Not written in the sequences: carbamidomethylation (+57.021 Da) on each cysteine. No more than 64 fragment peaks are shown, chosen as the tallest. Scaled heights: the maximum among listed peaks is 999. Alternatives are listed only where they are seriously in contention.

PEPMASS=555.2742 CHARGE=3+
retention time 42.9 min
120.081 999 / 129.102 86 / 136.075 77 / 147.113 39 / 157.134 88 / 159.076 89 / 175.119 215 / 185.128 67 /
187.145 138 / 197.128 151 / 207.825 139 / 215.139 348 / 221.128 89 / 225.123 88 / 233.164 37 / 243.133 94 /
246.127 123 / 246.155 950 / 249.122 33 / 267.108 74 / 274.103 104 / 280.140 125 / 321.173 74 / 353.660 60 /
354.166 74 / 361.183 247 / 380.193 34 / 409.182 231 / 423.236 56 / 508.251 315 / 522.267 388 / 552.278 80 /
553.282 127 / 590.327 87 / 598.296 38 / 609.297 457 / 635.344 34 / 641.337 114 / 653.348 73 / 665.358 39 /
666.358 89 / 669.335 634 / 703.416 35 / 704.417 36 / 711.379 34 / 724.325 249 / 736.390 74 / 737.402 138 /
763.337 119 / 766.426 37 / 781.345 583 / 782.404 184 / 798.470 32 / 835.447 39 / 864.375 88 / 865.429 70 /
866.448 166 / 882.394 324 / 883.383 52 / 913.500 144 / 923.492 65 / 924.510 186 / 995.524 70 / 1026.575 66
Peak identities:
y1: 175.119
y2: 246.155
y3: 361.183
y4: 508.251
y5: 609.297
y6: 724.325
y7: 781.345
y8: 882.394
b3: 280.140
b4: 409.182
b5: 522.267
b6: 669.335
y6-H2O++: 353.660
y7-H2O: 763.337
a6: 641.337
int TG: 159.076
int LT-CO: 187.145
int LT-H2O: 197.128
int LT: 215.139
int TF-CO: 221.128
int EL-H2O: 225.123
int EL: 243.133
int TF: 249.122
int HE: 267.108
int TGD: 274.103
int HEL: 380.193
F immonium: 120.081
Sequence: AAHELFLTGDTFDAR, probability 99%
Molecular formula: C74H110N20O24
Monoisotopic mass: 1662.8002 Da
Cleavages seen: 12 of 14
Organism: Amycolatopsis mediterranei
Precursor neutral mass: 1662.801 Da
Order taken from the database: A1-H3

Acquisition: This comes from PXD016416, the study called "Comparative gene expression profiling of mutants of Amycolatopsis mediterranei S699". In terms of species, the sample is from Amycolatopsis mediterranei S699. Recorded for this sample: material: cells. Proteolytic enzyme: trypsin. Mass spectrometer used: Q Exactive.